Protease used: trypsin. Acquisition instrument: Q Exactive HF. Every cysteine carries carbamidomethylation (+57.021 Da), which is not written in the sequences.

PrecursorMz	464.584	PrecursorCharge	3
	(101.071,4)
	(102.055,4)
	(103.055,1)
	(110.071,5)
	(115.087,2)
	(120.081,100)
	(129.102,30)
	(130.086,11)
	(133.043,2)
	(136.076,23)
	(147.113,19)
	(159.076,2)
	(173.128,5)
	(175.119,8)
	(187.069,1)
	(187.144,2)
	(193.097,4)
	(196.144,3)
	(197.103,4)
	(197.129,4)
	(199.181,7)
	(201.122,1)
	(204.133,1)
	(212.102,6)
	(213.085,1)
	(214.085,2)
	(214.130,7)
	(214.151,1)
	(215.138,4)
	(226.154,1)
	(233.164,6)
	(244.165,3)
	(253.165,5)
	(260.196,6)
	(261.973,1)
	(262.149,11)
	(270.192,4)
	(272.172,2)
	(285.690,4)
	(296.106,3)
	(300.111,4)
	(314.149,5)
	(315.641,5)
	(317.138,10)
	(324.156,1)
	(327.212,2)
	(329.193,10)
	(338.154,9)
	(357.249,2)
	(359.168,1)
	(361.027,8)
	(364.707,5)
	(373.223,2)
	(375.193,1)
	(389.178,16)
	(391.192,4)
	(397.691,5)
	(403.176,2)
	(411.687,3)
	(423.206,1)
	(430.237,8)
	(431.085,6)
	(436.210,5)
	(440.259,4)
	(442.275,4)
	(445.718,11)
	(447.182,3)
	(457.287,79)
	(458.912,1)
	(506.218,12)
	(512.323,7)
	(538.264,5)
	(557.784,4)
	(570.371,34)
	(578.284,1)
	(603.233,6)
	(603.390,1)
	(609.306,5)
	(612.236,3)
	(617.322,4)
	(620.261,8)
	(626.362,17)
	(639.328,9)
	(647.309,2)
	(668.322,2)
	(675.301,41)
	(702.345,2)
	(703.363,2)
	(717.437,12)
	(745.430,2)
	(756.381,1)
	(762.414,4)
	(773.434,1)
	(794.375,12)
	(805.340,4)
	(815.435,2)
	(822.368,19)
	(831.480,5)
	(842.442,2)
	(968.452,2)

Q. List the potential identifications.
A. CRFPNFIGRPK, 99%

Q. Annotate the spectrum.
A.
| m/z | ion |
|---|---|
| 120.081 | imm F |
| 129.102 | y1-H2O |
| 130.086 | y1-NH3 |
| 133.043 | a1 |
| 147.113 | y1 |
| 212.102 | internal-PN |
| 214.130 | internal-GR |
| 226.154 | y2-H2O |
| 244.165 | y2 |
| 285.690 | y5^2 |
| 300.111 | b2-NH3 |
| 317.138 | b2 |
| 327.212 | internal-IGR |
| 338.154 | b5^2 |
| 359.168 | internal-FPN |
| 403.176 | b6-NH3^2 |
| 411.687 | b6^2 |
| 436.210 | a3 |
| 440.259 | y4-NH3 |
| 447.182 | b3-NH3 |
| 457.287 | y4 |
| 570.371 | y5 |
| 647.309 | a5 |
| 675.301 | b5 |
| 717.437 | y6 |
| 794.375 | a6 |
| 805.340 | b6-NH3 |
| 822.368 | b6 |
| 831.480 | y7 |
Likely co-fragmented peptide: LRLENFNDESR (3+, m/z 464.90): y1 175.119, y2 262.149, b2 270.192, y3 391.192, y4 506.218, y5 620.261, b5 626.362